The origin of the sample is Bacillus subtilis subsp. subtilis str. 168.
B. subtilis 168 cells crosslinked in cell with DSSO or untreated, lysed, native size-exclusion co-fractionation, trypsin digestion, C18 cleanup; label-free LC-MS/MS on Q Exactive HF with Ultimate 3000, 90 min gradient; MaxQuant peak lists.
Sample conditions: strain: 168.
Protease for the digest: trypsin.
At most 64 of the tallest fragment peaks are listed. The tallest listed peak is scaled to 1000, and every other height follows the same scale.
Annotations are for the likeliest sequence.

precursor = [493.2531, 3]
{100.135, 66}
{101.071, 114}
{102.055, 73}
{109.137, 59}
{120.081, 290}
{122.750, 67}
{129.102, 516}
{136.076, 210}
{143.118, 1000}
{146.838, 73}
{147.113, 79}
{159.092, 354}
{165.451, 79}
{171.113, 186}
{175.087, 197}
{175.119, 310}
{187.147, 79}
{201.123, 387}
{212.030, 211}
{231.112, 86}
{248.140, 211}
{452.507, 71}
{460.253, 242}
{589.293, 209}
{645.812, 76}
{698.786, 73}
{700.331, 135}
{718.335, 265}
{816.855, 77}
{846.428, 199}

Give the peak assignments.
* 175.12 = y(1)
* 460.25 = y(4)
* 589.29 = y(5)
* 718.34 = y(6)
* 846.43 = y(7)
* 171.11 = b(2)
* 700.33 = y(6)-H2O
* 645.81 = y(10)-NH3++
* 143.12 = a(2)
* 101.07 = imm Q
* 102.06 = imm E
* 120.08 = imm F
* 159.09 = imm W

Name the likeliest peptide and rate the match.
AVQFWKEEGLDR
Confidence: near certain, 99%
Runners-up: nothing close

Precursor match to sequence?
A theoretical m/z of 493.2527 puts the error at +0.9 ppm.

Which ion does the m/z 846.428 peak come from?
The ion y(7) gives the peak at m/z 846.428; it corresponds to the last 7 residues (KEEGLDR), charge 1+.

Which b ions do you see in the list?
b2.